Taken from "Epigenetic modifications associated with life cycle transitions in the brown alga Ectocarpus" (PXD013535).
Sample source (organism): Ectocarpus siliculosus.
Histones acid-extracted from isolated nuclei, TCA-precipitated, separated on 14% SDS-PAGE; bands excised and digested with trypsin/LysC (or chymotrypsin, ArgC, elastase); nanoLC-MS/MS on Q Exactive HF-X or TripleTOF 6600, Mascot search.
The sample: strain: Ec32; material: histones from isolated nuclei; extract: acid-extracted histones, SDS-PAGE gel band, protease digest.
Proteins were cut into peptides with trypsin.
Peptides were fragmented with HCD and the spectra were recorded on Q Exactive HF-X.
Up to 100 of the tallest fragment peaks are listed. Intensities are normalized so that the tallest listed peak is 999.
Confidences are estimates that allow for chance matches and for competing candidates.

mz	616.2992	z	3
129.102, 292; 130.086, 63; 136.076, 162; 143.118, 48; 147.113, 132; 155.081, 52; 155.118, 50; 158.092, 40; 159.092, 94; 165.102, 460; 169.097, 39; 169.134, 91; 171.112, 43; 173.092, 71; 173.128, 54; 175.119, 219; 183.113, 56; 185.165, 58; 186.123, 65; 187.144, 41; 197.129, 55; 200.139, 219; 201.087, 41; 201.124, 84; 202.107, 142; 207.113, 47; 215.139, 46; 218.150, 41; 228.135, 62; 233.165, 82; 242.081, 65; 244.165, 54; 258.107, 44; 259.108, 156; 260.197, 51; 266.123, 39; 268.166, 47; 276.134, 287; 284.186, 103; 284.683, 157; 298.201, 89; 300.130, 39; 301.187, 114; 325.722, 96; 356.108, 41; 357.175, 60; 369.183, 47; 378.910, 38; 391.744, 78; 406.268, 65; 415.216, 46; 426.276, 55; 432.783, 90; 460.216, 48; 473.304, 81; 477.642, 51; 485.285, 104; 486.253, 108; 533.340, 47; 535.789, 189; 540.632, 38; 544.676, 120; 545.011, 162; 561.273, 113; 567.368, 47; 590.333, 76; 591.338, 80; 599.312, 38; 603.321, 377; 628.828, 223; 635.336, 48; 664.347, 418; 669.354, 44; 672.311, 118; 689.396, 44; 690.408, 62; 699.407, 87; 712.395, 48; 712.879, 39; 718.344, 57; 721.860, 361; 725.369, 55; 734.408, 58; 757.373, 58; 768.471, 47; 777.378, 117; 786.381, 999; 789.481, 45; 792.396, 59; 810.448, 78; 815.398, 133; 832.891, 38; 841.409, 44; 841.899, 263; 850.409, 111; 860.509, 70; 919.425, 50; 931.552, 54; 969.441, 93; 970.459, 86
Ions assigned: 175.119 y1 +R, 603.321 y7, 718.344 y8 +N[Deamidated], 815.398 y9 +P, 486.253 y10++ +R, 535.789 y11++ +V, 628.828 y12++ +W, 664.347 y13++ +A, 721.860 y14++ +D, 786.381 y15++ +E, 850.409 y16++ +Q, 276.134 b2 +FQ, 158.092 y1-NH3, 777.378 y15-H2O++, 841.409 y16-H2O++, 841.899 y16-NH3++, 259.108 b2-NH3, 228.135 int(GGI), 159.092 immonium W
Rank 1: FQEDAWVRPN[Deamidated]GGGGISR (very strong, 99%)
Calculated monoisotopic mass: 1845.8758 Da | Error: -0.0 ppm | Backbone bonds with an ion: 11 of 16 | Protein: coproporphyrinogen oxidase (CPX1, D7FL60) | Residues: 108-124 | Taxon: Ectocarpus siliculosus | Residues the ladder does not order: G11-S16